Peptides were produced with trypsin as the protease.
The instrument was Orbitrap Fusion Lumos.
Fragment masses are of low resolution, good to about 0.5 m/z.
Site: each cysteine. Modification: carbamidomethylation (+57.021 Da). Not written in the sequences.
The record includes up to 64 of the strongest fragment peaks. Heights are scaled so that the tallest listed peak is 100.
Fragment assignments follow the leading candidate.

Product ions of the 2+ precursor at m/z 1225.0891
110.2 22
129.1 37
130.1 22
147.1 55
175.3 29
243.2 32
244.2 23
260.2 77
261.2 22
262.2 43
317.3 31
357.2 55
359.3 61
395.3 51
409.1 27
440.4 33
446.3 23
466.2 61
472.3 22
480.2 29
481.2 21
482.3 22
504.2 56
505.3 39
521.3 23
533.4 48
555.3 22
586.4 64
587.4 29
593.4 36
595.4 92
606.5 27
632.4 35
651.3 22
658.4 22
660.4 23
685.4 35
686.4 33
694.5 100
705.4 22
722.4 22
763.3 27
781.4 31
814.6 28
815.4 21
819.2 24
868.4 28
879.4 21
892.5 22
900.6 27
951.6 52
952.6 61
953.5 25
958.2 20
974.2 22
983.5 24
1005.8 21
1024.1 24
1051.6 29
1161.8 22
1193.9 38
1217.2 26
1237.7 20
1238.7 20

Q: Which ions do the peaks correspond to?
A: [(110.2, "imm. H"), (129.1, "y1-H2O+"), (147.1, "y1+"), (243.2, "b2+"), (260.2, "y2+"), (357.2, "b3+"), (359.3, "y3+"), (472.3, "y4+"), (504.2, "b4+"), (586.4, "y5+"), (587.4, "y5+ 13C"), (651.3, "b5+"), (685.4, "y6+"), (705.4, "b6-NH3+"), (722.4, "b6+"), (814.6, "y7+"), (951.6, "y8+"), (983.5, "b8+"), (1161.8, "y10-H2O+")]

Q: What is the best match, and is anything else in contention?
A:
#1 LENM[Oxidation]FANM[Oxidation]TEGEVHEVNIVLK (near certain, 99%)

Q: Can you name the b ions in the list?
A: b2, b3, b4, b5, b6 and b8.

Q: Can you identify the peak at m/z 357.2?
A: m/z 357.2 is identified as b3+, representing the first 3 residues (LEN), charge 1+.